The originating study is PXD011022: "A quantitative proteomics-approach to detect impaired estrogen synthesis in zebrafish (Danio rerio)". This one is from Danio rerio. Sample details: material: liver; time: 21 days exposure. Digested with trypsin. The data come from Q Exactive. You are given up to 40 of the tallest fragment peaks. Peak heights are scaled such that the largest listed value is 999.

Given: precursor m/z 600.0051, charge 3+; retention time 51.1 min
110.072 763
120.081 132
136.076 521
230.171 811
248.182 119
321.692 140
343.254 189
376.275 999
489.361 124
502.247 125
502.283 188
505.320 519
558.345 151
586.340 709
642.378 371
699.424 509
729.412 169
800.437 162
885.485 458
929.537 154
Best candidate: (tmt)-INELEGALSHEK(tmt)
Confidence in the match: 99%
Alternative assignments: none close
Precursor error: -5.7 ppm | Bonds covered: 8 of 11 | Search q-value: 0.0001 | Organism: Danio rerio | Neutral mass: 1796.993 Da
Peak identities:
110.072 763 immonium H
120.081 132 ?
136.076 521 ?
230.171 811 intact tag
248.182 119 ?
321.692 140 y3 2+
343.254 189 b1
376.275 999 y1
489.361 124 ?
502.247 125 ?
502.283 188 ?
505.320 519 y2
558.345 151 a3
586.340 709 b3
642.378 371 y3
699.424 509 b4
729.412 169 y4
800.437 162 ?
885.485 458 b6
929.537 154 ?